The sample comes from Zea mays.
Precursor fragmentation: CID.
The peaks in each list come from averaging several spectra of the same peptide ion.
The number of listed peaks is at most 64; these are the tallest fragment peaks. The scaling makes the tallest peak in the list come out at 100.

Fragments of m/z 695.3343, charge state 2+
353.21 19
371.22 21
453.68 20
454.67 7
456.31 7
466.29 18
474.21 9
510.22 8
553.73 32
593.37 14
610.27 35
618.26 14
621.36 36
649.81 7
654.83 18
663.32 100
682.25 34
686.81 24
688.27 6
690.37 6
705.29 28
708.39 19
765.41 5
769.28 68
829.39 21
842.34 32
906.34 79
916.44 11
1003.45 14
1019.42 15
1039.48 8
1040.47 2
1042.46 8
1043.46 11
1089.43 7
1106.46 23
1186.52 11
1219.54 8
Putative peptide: GILSLHSGC[Carbamidomethyl]NM[Oxidation]GK
Est. probability: 99%
Mods: carbamidomethylation on C9 and oxidation on M11; Formula: C56H96N18O19S2; Share of listed intensity explained: 85%; Backbone bonds with an ion: 9 of 12; Taxon: Zea mays
Interpreted peaks: 353.21 = b4-H2O, 371.22 = b4, 453.68 = y8 2+, 466.29 = b5-H2O, 510.22 = y9 2+, 553.73 = y10 2+, 593.37 = a6, 610.27 = y11 2+, 618.26 = y6-CH4SO, 621.36 = b6, 663.32 = p-CH4SO 2+, 682.25 = y6, 686.81 = p-NH3 2+, 705.29 = y7-CH4SO, 708.39 = b7, 765.41 = b8, 769.28 = y7, 842.34 = y8-CH4SO, 906.34 = y8, 1019.42 = y9, 1039.48 = b10, 1040.47 = b10 isotope, 1042.46 = y10-CH4SO, 1089.43 = y10-NH3, 1106.46 = y10, 1186.52 = b11, 1219.54 = y11